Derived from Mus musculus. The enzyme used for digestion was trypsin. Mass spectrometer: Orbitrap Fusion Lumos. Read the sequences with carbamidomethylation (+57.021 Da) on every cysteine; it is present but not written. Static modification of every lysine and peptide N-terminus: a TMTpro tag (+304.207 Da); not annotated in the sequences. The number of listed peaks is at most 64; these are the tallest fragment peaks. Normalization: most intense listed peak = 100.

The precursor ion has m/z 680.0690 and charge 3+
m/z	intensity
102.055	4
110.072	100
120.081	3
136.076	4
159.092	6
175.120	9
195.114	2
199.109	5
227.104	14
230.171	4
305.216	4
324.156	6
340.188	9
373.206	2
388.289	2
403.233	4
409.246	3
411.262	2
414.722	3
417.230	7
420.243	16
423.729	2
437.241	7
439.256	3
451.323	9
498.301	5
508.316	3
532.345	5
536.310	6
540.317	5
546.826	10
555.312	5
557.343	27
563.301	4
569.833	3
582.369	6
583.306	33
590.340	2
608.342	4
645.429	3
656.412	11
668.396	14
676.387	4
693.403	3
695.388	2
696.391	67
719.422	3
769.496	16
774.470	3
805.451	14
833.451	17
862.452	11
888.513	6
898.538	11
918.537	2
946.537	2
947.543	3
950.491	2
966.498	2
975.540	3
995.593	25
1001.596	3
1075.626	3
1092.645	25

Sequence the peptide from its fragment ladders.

With m/z 680.0690 and charge 3+, the precursor has a neutral mass of 2037.185 Da.

y ladder as read from the C-terminus, with water plus a proton (19.018) as the base:
y1 175.120: +156.102 = R
y 557.343: +382.223 = residues left unassigned
y 656.412: +99.069 = V
y 769.496: +113.084 = L/I
y 898.538: +129.042 = E
y 995.593: +97.055 = P
y 1092.645: +97.052 = P
Taking the last y ion from MH+ leaves 945.55 = residues left unassigned

b ladder as read from the N-terminus, with a proton (1.007) as the base:
b1 420.243: +419.236 = D with the terminal +304.21
b2 583.306: +163.063 = Y
b3 696.391: +113.085 = L/I
b4 833.451: +137.060 = H
b5 946.537: +113.086 = L/I

The steps fix DYLHLPPELV[382.223 Da]R, where a mass stands for residues that they leave open. L stands for leucine or isoleucine, which have the same mass.

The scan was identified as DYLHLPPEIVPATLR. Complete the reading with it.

382.223 Da is PATL, whose residues add up to 382.222.
Calculated mass 2037.158 Da; observed 2037.185 Da.

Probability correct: 0.90
Fragment assignments: 102.06 is immonium E, 110.07 is immonium H, 136.08 is immonium Y, 175.12 is y1, 195.11 is internal PP, 199.11 is internal PE-CO, 227.10 is internal PE, 305.22 is tag ion, 324.16 is internal PPE, 340.19 is internal PEI, 417.23 is b4++, 420.24 is b1, 437.24 is internal LPPE, 439.26 is internal PEIV, 498.30 is y9++, 536.31 is internal PPEIV, 540.32 is y5-NH3, 546.83 is y10++, 555.31 is a2, 557.34 is y5, 583.31 is b2, 656.41 is y6, 668.40 is a3, 696.39 is b3, 769.50 is y7, 805.45 is a4, 833.45 is b4, 898.54 is y8, 918.54 is a5, 946.54 is b5, 995.59 is y9, 1075.63 is y10-NH3, 1092.65 is y10
Another precursor seems to contribute: GIGIENIHYLNDGLWHMK (4+, m/z 680.37): 451.32 is y1, 532.35 is b3, 645.43 is b4, 719.42 is y3, 774.47 is b5, 888.51 is b6, 1001.60 is b7